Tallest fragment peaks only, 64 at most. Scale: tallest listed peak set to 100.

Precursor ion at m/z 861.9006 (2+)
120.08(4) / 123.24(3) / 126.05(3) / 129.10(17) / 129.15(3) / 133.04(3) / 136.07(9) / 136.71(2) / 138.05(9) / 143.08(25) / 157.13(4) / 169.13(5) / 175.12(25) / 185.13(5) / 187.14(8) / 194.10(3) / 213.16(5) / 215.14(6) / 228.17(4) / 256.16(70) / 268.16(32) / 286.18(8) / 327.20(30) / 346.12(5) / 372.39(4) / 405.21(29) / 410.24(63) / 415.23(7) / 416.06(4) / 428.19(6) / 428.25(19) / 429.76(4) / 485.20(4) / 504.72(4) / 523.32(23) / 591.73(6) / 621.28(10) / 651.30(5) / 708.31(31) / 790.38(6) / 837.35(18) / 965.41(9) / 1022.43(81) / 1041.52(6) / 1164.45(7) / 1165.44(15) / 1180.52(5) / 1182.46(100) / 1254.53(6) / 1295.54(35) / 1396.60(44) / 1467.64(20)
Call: [Carbamyl]-VLATLC[Carbamidomethyl]GQESTDTER
Confidence: 99%
Calculated mass: 1721.7890 Da; Intensity explained: 85%; Protein match: Mannan-binding lectin serine protease 2 (MASP2, O00187); Protein positions: 85-99; Species: Homo sapiens; Precursor neutral mass: 1721.787 Da; Order not shown by the fragments: T11-D12, T13-E14
Peak annotations: y1 +R = 175.12, y3 +TE = 405.21, y5 +TD = 621.28, y6 +S = 708.31, y7 +E = 837.35, y8 +Q = 965.41, y9 +G = 1022.43, y10 +C[Carbamidomethyl] = 1182.46, y10(2+) = 591.73, y11 +L = 1295.54, y12 +T = 1396.60, y13 +A = 1467.64, b1 +[Carbamyl]-V = 143.08, b2 +L = 256.16, b3 +A = 327.20, b4 +T = 428.25, y10-18 = 1164.45, y10-17 = 1165.44, b4-18 = 410.24, b5-18 = 523.32, a2 = 228.17, int(LA-28) = 157.13, int(LA) = 185.13, int(TL-28) = 187.14, int(TL) = 215.14, int(LAT-18) = 268.16, int(LAT) = 286.18, int(C[Carbamidomethyl]GQ) = 346.12, C(cam) immonium = 133.04

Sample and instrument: The sample originates from Homo sapiens. Conditions of this sample: material: urine; method: MStern blot, Q Exactive, 75 min gradient, DDA. Protease for the digest: trypsin. Fragmentation was carried out by HCD.